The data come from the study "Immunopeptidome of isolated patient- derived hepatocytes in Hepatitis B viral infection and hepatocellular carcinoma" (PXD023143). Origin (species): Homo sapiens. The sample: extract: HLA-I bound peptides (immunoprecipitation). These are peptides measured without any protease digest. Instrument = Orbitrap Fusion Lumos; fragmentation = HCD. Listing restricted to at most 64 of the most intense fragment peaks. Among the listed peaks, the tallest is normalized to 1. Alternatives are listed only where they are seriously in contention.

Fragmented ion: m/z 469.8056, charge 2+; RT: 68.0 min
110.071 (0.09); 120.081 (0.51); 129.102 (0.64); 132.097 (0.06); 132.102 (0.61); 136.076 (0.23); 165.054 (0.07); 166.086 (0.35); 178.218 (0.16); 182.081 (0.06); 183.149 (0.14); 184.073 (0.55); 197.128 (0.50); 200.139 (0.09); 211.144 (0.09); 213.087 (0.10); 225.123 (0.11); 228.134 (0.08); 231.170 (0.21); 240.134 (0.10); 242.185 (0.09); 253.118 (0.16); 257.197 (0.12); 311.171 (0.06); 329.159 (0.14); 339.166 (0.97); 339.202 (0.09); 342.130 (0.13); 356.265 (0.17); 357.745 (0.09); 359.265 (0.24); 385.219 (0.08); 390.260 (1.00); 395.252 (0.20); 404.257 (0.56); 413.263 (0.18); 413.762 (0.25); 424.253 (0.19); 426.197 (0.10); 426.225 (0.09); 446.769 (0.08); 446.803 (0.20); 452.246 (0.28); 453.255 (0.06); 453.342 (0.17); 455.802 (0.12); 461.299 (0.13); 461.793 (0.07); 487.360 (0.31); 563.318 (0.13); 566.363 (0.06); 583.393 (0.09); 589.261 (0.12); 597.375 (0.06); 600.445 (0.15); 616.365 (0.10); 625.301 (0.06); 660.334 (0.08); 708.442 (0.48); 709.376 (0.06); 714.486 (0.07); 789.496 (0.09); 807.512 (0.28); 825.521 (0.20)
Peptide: [-17.0265]-QLNLKKVL, probability 99%
Mods: cyclisation to pyroglutamate on the N-terminus; Precursor mass error: +0.6 ppm; Backbone bonds with an ion: 6 of 7; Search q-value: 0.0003; Source protein: Inhibitor of Bruton tyrosine kinase (IBTK, Q9P2D0); Position in protein: 376-383; Species: Homo sapiens; Order not fixed by the main ion series: Q1-L2
Fragment assignments:
y1	132.102
a2	197.128
internal LN-28	200.139
b2	225.123
internal LN	228.134
y2	231.170
internal LK	242.185
internal KK	257.197
a3	311.171
b3	339.166
internal KKV	356.265
y6^2+	357.745
y3	359.265
b7-18^2+	395.252
b7^2+	404.257
a4	424.253
b4	452.246
y4	487.360
b5-17	563.318
y5	600.445
b6	708.442
y6	714.486
b7-18	789.496
b7	807.512